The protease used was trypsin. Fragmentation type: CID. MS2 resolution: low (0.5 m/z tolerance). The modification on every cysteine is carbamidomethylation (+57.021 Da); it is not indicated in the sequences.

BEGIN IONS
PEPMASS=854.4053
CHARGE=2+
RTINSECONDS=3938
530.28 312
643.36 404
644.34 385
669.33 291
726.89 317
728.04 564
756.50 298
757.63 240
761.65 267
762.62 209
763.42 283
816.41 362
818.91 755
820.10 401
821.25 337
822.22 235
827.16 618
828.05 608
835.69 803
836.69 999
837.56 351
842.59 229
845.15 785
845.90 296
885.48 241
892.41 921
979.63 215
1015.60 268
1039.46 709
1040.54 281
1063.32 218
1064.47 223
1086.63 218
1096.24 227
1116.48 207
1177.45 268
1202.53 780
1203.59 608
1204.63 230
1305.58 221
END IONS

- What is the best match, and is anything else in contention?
    ALASYYFGSEEAMIR (99%)

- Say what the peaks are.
  669.33 -> b6, 726.89 -> y12^2, 816.41 -> b7, 818.91 -> y14^2, 845.15 -> precursor-18^2, 892.41 -> y8, 1039.46 -> y9, 1040.54 -> y9+i, 1202.53 -> y10, 1203.59 -> y10+i

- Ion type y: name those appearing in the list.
  y8, y9, y10, y12 and y14.

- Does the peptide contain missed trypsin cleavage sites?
  Zero.